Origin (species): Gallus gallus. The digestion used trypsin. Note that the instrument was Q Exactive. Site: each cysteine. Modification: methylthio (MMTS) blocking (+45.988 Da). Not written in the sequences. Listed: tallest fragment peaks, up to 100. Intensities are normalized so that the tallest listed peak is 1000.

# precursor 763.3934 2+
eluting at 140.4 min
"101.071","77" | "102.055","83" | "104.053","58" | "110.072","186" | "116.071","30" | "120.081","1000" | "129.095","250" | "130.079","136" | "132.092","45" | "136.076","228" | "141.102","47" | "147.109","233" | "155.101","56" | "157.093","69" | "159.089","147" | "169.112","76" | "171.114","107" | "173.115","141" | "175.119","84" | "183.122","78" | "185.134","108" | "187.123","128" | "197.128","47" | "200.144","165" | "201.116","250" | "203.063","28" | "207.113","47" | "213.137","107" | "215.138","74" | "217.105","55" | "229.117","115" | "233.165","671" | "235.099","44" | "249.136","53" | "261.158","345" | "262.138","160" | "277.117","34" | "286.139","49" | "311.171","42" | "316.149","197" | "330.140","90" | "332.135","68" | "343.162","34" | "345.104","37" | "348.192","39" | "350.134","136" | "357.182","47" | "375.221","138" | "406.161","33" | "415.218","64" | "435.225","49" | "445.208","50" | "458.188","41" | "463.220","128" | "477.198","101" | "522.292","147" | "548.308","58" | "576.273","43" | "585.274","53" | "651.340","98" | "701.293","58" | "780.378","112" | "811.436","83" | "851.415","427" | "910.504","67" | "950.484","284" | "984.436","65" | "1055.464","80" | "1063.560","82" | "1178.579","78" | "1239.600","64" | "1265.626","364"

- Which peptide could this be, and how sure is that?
  1. LFSDLVAEEFIDK: almost certain

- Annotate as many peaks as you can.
  * 262.138 = y2+
* 375.221 = y3+
* 522.292 = y4+
* 651.340 = y5+
* 780.378 = y6+
* 851.415 = y7+
* 950.484 = y8+
* 1063.560 = y9+
* 1178.579 = y10+
* 1265.626 = y11+
* 261.158 = b2+
* 348.192 = b3+
* 463.220 = b4+
* 445.208 = b4-H2O+
* 233.165 = a2+
* 435.225 = a4+
* 171.114 = int(VA)
* 229.117 = int(DL)
* 277.117 = int(EF)
* 316.149 = int(SDL)
* 350.134 = int(FSD)
* 406.161 = int(EEF)
* 415.218 = int(SDLV)
* 477.198 = int(AEEF)
* 102.055 = immonium E
* 120.081 = immonium F

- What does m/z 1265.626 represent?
  m/z 1265.626 corresponds to y11+, i.e. the last 11 residues (SDLVAEEFIDK), charge 1+.